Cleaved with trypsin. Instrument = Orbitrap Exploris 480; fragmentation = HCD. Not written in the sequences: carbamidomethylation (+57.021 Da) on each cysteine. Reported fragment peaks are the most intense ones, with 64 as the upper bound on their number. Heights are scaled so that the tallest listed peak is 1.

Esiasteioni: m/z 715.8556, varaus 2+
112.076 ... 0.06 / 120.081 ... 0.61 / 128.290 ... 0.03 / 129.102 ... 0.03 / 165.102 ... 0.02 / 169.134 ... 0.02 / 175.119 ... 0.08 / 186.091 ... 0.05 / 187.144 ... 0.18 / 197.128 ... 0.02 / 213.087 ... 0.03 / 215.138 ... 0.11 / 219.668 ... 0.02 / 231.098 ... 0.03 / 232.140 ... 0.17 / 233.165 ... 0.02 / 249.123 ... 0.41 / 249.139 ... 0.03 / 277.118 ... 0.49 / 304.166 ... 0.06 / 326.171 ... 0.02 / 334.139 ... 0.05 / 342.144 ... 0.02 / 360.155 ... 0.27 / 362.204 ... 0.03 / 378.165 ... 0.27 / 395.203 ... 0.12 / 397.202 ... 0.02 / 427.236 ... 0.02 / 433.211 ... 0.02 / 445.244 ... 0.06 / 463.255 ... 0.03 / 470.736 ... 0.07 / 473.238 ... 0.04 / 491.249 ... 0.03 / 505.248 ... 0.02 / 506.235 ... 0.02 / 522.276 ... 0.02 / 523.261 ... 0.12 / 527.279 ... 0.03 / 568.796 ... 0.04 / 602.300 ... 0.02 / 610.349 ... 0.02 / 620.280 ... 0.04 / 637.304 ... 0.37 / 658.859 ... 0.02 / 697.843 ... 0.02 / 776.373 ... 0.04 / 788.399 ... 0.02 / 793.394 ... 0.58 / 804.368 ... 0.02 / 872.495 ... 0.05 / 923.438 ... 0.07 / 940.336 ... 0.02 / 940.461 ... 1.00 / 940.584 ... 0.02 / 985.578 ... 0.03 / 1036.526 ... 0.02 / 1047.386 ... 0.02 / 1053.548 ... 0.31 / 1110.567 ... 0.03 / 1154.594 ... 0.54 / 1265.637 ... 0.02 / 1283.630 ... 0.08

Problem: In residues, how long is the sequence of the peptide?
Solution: Residue count: 11.

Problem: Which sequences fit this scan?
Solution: FETLFK(fo)NQYGR
Assignment confidence: 90%

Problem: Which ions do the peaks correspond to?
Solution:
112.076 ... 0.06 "?" / 120.081 ... 0.61 "immonium F" / 128.290 ... 0.03 "?" / 129.102 ... 0.03 "?" / 165.102 ... 0.02 "?" / 169.134 ... 0.02 "?" / 175.119 ... 0.08 "y1" / 186.091 ... 0.05 "?" / 187.144 ... 0.18 "internal TL-CO" / 197.128 ... 0.02 "internal TL-H2O" / 213.087 ... 0.03 "internal ET-H2O" / 215.138 ... 0.11 "internal TL" / 219.668 ... 0.02 "?" / 231.098 ... 0.03 "internal ET" / 232.140 ... 0.17 "y2" / 233.165 ... 0.02 "?" / 249.123 ... 0.41 "a2" / 249.139 ... 0.03 "?" / 277.118 ... 0.49 "b2" / 304.166 ... 0.06 "internal FK(fo)" / 326.171 ... 0.02 "?" / 334.139 ... 0.05 "?" / 342.144 ... 0.02 "?" / 360.155 ... 0.27 "b3-H2O" / 362.204 ... 0.03 "internal TLF" / 378.165 ... 0.27 "b3" / 395.203 ... 0.12 "y3" / 397.202 ... 0.02 "y6++" / 427.236 ... 0.02 "?" / 433.211 ... 0.02 "?" / 445.244 ... 0.06 "?" / 463.255 ... 0.03 "a4" / 470.736 ... 0.07 "y7++" / 473.238 ... 0.04 "b4-H2O" / 491.249 ... 0.03 "b4" / 505.248 ... 0.02 "y4-H2O" / 506.235 ... 0.02 "y4-NH3" / 522.276 ... 0.02 "?" / 523.261 ... 0.12 "y4" / 527.279 ... 0.03 "y8++" / 568.796 ... 0.04 "y9-H2O++" / 602.300 ... 0.02 "?" / 610.349 ... 0.02 "?" / 620.280 ... 0.04 "y5-NH3" / 637.304 ... 0.37 "y5" / 658.859 ... 0.02 "?" / 697.843 ... 0.02 "?" / 776.373 ... 0.04 "y6-NH3" / 788.399 ... 0.02 "?" / 793.394 ... 0.58 "y6" / 804.368 ... 0.02 "?" / 872.495 ... 0.05 "?" / 923.438 ... 0.07 "y7-NH3" / 940.336 ... 0.02 "?" / 940.461 ... 1.00 "y7" / 940.584 ... 0.02 "?" / 985.578 ... 0.03 "?" / 1036.526 ... 0.02 "?" / 1047.386 ... 0.02 "?" / 1053.548 ... 0.31 "y8" / 1110.567 ... 0.03 "?" / 1154.594 ... 0.54 "y9" / 1265.637 ... 0.02 "y10-H2O" / 1283.630 ... 0.08 "y10"

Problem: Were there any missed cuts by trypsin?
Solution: None present.

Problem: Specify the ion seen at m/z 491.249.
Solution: The m/z 491.249 peak is b4, meaning the first 4 residues (FETL), charge 1+.